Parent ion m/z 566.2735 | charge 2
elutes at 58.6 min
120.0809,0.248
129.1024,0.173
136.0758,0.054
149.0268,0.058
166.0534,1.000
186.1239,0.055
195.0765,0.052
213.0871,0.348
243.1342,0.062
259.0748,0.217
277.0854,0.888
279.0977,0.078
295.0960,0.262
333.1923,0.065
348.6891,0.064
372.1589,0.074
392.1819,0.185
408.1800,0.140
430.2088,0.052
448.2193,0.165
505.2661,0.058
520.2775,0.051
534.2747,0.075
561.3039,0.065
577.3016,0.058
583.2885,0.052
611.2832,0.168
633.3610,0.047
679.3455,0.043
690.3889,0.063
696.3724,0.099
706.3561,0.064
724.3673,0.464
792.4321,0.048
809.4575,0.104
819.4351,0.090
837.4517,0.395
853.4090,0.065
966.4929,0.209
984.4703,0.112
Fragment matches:
y1: 166.0534
y2: 295.0960
y3: 408.1800
y8: 984.4703
b3: 333.1923
b4: 448.2193
b5: 611.2832
b6: 724.3673
b7: 837.4517
b8: 966.4929
y2-H2O: 277.0854
b4-H2O: 430.2088
b6-H2O: 706.3561
b7-H2O: 819.4351
a5: 583.2885
a6: 696.3724
a7: 809.4575
p-CH4SO²⁺: 534.2747
int GK: 186.1239
int LE: 243.1342
int DY: 279.0977
int DYL: 392.1819
int DYLL: 505.2661
int KDYL: 520.2775
F immonium: 120.0809
Y immonium: 136.0758
Possible sequences: {"FGKDYLLEM[Oxidation]": "99%"}
Modified residues: oxidation on M9
Bonds covered: 7 of 8
Measured neutral mass: 1130.532 Da

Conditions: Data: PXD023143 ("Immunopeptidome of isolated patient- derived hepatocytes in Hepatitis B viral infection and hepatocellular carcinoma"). Source species: Homo sapiens. The sample: extract: HLA-I bound peptides (immunoprecipitation). Keep in mind that nobody digested this sample with a protease before measuring it. The instrument in this experiment was Orbitrap Fusion Lumos; ions were fragmented by HCD.